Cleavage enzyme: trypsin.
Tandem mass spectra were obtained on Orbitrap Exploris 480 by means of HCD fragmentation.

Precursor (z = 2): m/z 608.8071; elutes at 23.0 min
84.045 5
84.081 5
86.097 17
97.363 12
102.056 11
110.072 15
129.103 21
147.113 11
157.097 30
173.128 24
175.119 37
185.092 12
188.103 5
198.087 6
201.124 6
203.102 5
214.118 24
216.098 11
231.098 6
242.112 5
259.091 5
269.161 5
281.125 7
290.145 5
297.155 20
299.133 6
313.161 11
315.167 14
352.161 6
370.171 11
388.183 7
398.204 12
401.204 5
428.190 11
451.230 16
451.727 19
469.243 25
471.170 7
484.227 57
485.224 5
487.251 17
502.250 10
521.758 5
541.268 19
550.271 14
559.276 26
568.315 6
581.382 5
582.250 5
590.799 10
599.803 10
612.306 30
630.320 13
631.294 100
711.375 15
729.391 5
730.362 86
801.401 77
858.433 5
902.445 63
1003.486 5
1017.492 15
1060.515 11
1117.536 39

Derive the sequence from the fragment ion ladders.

The precursor is at m/z 608.8071, its charge is 2+, and its neutral mass is 1215.600 Da.

From a start of water plus a proton (19.018), the y ions read from the C-terminal end:
y1 175.119: +156.101 = R
y2 290.145: +115.026 = D
y4 484.227: +194.082 = possibly G + H (order not shown)
y5 631.294: +147.067 = F
y6 730.362: +99.068 = V
y7 801.401: +71.039 = A
y8 902.445: +101.044 = T
y9 1003.486: +101.041 = T
y10 1060.515: +57.029 = G
y11 1117.536: +57.021 = G
End of the y ladder to MH+: 99.07 = V

For the b series, read from the N-terminus and start from a proton (1.007):
b ion 157.097: +156.090 = possibly R, or G + V (order not shown)
b ion 214.118: +57.021 = G
b ion 315.167: +101.049 = T
b ion 487.251: +172.084 = possibly A + T (order not shown)

What the steps support is VGGTTAVF[gap 194.082]DR; they leave the rest open.

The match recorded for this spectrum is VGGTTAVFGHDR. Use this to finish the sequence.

GH accounts for the 194.082 gap (calc. 194.080).
Calculated mass 1215.600 Da; observed 1215.600 Da.

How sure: 0.99
Peak assignments: 631.294 y5, 730.362 y6, 801.401 y7, 902.445 y8, 484.227 y4, 1117.536 y11, 175.119 y1, 157.097 b2, 559.276 y11++, 469.243 b6-H2O, 214.118 b3, 129.103 a2, 297.155 b4-H2O, 451.727 y8++, 487.251 b6, 110.072 Imm-H, 550.271 y11-H2O++, 315.167 b4, 398.204 b5-H2O, 185.092 internal-TT-H2O, 1060.515 y10, 216.098 internal-GGT, 502.250 y9++, 599.803 p-H2O++, 198.087 internal-GGT-H2O, 1003.486 y9, 401.204 y7++, 203.102 internal-TT, 290.145 y2